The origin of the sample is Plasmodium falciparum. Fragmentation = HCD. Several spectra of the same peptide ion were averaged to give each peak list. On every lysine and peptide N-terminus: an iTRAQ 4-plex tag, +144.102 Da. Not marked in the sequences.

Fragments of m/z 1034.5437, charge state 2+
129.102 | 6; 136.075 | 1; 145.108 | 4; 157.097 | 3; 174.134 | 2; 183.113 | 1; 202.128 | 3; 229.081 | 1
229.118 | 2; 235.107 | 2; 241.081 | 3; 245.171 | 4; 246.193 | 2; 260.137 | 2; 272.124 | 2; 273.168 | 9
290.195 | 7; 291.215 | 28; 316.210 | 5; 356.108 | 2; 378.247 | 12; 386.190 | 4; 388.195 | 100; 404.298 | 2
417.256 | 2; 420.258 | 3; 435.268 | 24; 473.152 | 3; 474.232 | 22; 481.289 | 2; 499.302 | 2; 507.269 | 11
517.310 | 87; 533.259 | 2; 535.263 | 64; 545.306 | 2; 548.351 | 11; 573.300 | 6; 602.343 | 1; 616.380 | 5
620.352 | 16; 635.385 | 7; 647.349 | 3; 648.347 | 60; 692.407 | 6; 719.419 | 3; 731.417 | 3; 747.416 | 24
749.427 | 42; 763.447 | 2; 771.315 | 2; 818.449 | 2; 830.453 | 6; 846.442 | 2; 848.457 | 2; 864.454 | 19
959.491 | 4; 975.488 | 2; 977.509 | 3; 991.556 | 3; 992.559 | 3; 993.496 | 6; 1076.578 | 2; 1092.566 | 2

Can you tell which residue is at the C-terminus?
K = lysine.

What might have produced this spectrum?
GADFLVTEVENGGSLGSK (very high, 99%)

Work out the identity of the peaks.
{"y1": 291.215, "y2": 378.247, "y3": 435.268, "y4": 548.351, "y5": 635.385, "y6": 692.407, "y7": 749.427, "b2": 273.168, "b3": 388.195, "b4": 535.263, "b5": 648.347, "b6": 747.416, "b7": 848.457, "b8": 977.509, "b9": 1076.578, "y3-H2O": 417.256, "y7-H2O": 731.417, "y8-NH3": 846.442, "y9-NH3": 975.488, "b7-H2O": 830.453, "b8-H2O": 959.491, "a1": 174.134, "a2": 245.171, "a4": 507.269, "a5": 620.352, "a6": 719.419, "internal-EV": 229.118, "whole tag": 145.108}

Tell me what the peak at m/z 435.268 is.
mz=435.268; ion=y3; description=the last 3 residues (GSK), charge 1+

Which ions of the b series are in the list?
b2, b3, b4, b5, b6, b7, b8 and b9.

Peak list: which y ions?
y1, y2, y3, y4, y5, y6 and y7.